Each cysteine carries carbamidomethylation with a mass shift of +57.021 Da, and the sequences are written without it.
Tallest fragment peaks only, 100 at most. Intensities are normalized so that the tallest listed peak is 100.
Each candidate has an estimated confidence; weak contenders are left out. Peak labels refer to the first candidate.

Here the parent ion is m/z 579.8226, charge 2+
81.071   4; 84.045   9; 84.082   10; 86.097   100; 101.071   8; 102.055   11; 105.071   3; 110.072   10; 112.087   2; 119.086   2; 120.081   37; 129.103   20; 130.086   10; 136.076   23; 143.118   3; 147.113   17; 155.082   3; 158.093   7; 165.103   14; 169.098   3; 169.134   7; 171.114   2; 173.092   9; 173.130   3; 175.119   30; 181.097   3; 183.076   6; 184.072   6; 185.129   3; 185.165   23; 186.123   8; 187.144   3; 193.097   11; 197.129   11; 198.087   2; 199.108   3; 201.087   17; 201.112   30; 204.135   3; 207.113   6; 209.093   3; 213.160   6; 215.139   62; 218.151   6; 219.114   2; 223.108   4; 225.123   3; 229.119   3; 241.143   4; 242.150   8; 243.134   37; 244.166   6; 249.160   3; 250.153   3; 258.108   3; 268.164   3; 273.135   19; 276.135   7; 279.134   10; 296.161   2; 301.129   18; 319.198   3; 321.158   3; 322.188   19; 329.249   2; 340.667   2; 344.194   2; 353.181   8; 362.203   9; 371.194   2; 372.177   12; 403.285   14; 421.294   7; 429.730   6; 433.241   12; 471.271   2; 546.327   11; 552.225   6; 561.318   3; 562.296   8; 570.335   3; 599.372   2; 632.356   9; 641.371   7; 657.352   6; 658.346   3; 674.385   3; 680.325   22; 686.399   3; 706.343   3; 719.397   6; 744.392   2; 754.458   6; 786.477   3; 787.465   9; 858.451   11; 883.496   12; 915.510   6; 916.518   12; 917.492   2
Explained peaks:
84.045	imm(E-H2O)
84.082	imm(K-NH3)
86.097	imm(L/I)
101.071	imm(Q)
102.055	imm(E)
129.103	y1-H2O
130.086	y1-NH3
147.113	y1
215.139	a2
218.151	y2
225.123	b2-H2O
242.150	internal LAG
243.134	b2
344.194	y4-H2O
353.181	internal ELQ-H2O
362.203	y4
371.194	internal ELQ
372.177	b3
433.241	y5
546.327	y6
657.352	y7-NH3
674.385	y7
787.465	y8
916.518	y9
Peptide call: LEELQLAGSAK, 99%
PTMs: none
Calculated mass: 1157.6292 Da
Precursor error: +1.2 ppm
Cleavages seen: 8 of 10
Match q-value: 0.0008
Taxon: Felis catus
Neutral mass: 1157.631 Da
Likely co-fragmented peptide: FQELAVQAPR, 2+, precursor 579.82. Ions: y1 175.119, b2 276.135, y4 471.271, y5 570.335, y6 641.371, y7 754.458, y8 883.496

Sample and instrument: Organism(s): Felis catus. Sample details: material: brain tissue; health: healthy. Enzyme used for proteolysis: trypsin. Instrument: Q Exactive HF, HCD.